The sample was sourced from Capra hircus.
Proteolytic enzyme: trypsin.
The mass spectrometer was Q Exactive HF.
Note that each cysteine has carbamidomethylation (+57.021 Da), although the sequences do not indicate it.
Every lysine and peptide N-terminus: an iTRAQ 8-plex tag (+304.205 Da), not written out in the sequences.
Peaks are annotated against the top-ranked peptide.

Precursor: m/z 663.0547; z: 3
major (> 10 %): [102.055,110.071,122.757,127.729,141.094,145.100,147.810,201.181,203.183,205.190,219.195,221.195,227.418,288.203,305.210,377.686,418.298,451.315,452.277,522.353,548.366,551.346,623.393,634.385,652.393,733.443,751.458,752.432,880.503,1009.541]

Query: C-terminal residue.
Lysine, symbol K.

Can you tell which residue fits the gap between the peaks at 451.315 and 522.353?
The gap is 71.038, which matches alanine (A), residue mass 71.037.

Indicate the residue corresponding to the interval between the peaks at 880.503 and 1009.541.
The two peaks differ by 129.038; this matches glutamate (E), residue mass 129.043.

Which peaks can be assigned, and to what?
451.315 [y1 +K], 522.353 [y2 +A], 623.393 [y3 +T], 752.432 [y4 +E], 452.277 [b1 +F], 551.346 [b2 +V], 652.393 [b3 +T], 751.458 [b4 +V], 880.503 [b5 +E], 1009.541 [b6 +E], 634.385 [b3-H2O], 733.443 [b4-H2O], 102.055 [Imm-E], 305.210 [intact tag]

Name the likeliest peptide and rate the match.
#1 FVTVEELLETAK: secure, 99%

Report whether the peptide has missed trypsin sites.
None were missed.